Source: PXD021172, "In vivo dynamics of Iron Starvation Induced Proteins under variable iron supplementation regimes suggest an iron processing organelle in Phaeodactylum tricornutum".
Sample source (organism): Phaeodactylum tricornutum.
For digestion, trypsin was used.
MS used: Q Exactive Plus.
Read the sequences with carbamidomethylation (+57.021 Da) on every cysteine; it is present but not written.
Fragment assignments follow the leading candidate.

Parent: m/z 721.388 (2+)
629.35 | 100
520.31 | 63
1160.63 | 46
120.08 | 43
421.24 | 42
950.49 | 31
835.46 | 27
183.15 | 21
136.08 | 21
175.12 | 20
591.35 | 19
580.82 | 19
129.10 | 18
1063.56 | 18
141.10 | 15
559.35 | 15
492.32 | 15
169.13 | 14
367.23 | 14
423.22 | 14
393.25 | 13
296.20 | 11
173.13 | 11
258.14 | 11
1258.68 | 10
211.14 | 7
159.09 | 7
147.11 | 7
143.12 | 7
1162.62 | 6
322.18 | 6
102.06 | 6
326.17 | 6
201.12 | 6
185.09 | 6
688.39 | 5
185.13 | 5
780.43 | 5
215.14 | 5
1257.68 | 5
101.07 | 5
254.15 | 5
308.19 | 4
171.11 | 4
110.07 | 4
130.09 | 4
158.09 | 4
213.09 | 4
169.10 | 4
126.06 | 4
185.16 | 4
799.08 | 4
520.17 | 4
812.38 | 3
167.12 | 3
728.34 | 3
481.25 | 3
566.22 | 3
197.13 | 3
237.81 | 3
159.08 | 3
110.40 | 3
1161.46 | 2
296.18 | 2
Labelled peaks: [(175.12, "y1 +R"), (559.35, "y5"), (688.39, "y6 +E"), (835.46, "y7 +F"), (950.49, "y8 +D"), (1063.56, "y9 +L"), (1160.63, "y10 +P"), (580.82, "y10^2"), (1257.68, "y11 +P"), (629.35, "y11^2"), (185.09, "b2 +[+42.0106]-AA"), (158.09, "y1-NH3"), (1162.62, "b11-H2O"), (254.15, "a3"), (141.10, "internal AP-CO"), (169.10, "internal AP"), (173.13, "internal LS-CO"), (183.15, "internal PL-CO"), (185.13, "internal AL"), (201.12, "internal LS"), (211.14, "internal PL"), (308.19, "internal PPL"), (326.17, "internal PLD"), (423.22, "internal PPLD"), (102.06, "imm. E"), (120.08, "imm. F")]
Peptide call: [+42.0106]-AAPPLDFEALLSR - almost certain, 99%
Modified residues: acetylation on the N-terminus; Elemental formula: C66H104N16O20; Share of listed intensity explained: 56%; Cleavages seen: 8 of 12; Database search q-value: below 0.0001; Organism: Phaeodactylum tricornutum; Precursor neutral mass: 1440.761 Da; Residues whose order the peaks leave open: A1-A2, A9-S12